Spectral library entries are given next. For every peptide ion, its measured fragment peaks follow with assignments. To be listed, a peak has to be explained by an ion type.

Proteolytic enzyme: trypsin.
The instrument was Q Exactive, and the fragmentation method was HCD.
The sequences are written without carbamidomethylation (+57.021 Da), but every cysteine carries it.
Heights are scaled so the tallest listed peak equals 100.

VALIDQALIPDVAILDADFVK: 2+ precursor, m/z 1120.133
143.118 5 a2
171.113 23 b2
185.129 9 AL internal
199.181 10 LI-CO internal
213.087 6 PD internal
227.175 6 LI internal
244.093 10 DQ internal
284.197 41 b3
298.213 8 ALI internal
312.155 13 PDV internal
313.187 6 QAL internal
315.130 24 DQA internal
342.204 8 LID internal
357.178 7 IDQ internal
369.287 8 a4
383.192 20 PDVA internal
393.250 7 y3
397.281 11 b4
413.237 6 ALID internal
428.214 24 IDQA internal
496.277 21 PDVAI internal
512.308 6 b5
579.312 21 y5
609.362 16 PDVAIL internal
640.368 9 b6
693.391 6 b7-H2O
694.343 12 y6
711.404 33 b7
807.425 15 y7
824.490 12 b8
920.507 9 y8
991.540 9 y9
1090.613 11 y10
1302.695 100 y12
1415.780 16 y13
1528.870 11 y14
1599.892 6 y15
Assignment confidence: 99%

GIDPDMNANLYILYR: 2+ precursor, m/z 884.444
136.076 100 immonium Y
143.118 84 a2
171.113 41 b2
175.119 41 y1
338.184 30 y2
383.193 50 b4
451.269 37 y3
564.351 29 y4
727.415 39 y5
840.497 28 y6
954.545 45 y7
1025.572 57 y8
1139.632 51 y9
1270.676 42 y10
1385.702 19 y11
Assignment confidence: 99%

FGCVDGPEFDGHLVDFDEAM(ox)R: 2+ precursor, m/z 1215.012
120.081 37 immonium F
133.043 40 immonium C(cam)
175.119 37 y1
329.193 31 y3-CH4SO
365.128 100 b3
393.195 14 y3
458.235 90 y4-CH4SO
522.236 51 y4
573.264 21 y5-CH4SO
579.223 15 b5
637.259 28 y5
784.331 33 y6
835.358 72 y7-CH4SO
899.364 33 y7
934.424 82 y8-CH4SO
998.429 37 y8
1047.506 58 y9-CH4SO
1111.507 34 y9
1183.013 26 p-CH4SO++
1183.505 41 p-CH4SO++ 13C
1184.564 25 y10-CH4SO
1241.591 73 y11-CH4SO
1305.600 25 y11
1356.622 41 y12-CH4SO
1645.671 27 b15
Assignment confidence: 99%

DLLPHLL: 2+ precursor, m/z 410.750
183.149 1 LP-CO internal
201.124 100 a2
207.124 6 PH-CO internal
211.145 1 LP internal
223.156 13 HL-CO internal
229.119 19 b2
235.119 65 PH internal
245.186 3 y2
251.150 23 HL internal
348.203 18 LPH internal
364.233 1 y3-H2O
382.245 21 y3
461.288 6 y4-H2O
479.298 17 y4
592.383 4 y5
Assignment confidence: 98%

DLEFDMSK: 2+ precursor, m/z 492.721
120.081 17 immonium F
129.103 22 y1-H2O
130.087 7 y1-NH3
147.113 10 y1
201.124 100 a2
215.139 3 LE-CO internal
216.135 5 y2-H2O
219.080 4 MS internal
229.118 11 b2
234.145 19 y2
243.134 3 LE internal
263.103 3 FD internal
365.186 15 y3
374.135 11 EFD-H2O internal
392.145 7 EFD internal
480.214 7 y4
627.281 14 y5
738.310 7 y6-H2O
756.323 14 y6
Assignment confidence: 99%

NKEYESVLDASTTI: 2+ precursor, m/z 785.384
132.102 20 y1
136.076 34 immonium Y
215.140 36 y2-H2O
226.119 52 b2-NH3
233.150 100 y2
243.145 27 b2
300.155 20 LDA internal
372.187 31 b3
415.218 13 SVLD internal
535.254 19 b4
664.297 20 b5
751.327 13 b6
832.382 12 b7-H2O
850.393 46 b7
963.476 28 b8
1078.507 28 b9
1149.528 14 b10
Assignment confidence: 99%